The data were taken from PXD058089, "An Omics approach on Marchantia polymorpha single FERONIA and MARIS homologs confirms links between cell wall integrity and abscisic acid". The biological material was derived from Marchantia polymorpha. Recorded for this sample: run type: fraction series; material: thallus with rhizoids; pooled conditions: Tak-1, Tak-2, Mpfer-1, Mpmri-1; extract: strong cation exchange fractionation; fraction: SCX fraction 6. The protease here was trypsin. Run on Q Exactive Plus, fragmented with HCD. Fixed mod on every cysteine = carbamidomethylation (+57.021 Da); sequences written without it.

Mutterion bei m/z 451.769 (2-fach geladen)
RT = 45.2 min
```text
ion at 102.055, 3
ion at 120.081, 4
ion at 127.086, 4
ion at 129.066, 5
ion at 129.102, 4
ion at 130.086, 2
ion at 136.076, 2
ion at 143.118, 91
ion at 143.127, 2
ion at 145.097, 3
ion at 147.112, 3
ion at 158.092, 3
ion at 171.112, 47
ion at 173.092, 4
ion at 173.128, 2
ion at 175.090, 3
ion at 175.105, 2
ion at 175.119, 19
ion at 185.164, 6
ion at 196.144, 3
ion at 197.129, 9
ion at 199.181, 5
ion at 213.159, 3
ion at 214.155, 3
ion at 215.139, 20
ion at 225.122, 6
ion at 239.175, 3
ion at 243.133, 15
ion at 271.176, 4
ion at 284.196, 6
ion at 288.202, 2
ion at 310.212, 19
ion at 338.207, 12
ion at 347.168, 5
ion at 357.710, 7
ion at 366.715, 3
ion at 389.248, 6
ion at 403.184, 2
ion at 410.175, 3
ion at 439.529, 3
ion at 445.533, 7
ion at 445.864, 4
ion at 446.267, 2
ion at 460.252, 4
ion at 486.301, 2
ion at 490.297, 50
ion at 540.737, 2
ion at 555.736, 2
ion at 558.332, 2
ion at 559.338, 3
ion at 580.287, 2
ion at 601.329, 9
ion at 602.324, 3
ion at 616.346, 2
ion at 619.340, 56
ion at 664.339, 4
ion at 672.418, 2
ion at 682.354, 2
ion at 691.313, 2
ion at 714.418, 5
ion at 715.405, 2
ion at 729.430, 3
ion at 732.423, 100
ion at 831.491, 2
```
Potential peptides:
1) AVLETTLR, confident, 99%
Matched intensity: 76%; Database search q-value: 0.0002
Marked peaks: {"y(1)": 175.12, "y(2)": 288.20, "y(3)": 389.25, "y(4)": 490.30, "y(5)": 619.34, "y(6)": 732.42, "y(6) 2+": 366.72, "y(7)": 831.49, "b(2)": 171.11, "b(3)": 284.20, "y(1)-NH3": 158.09, "y(2)-NH3": 271.18, "y(5)-H2O": 601.33, "y(6)-H2O": 714.42, "y(6)-H2O 2+": 357.71, "a(2)": 143.12, "int VL-CO": 185.16, "int TL-H2O": 197.13, "int VL": 213.16, "int TL": 215.14, "int LE-H2O": 225.12, "int LE": 243.13, "immonium E": 102.06}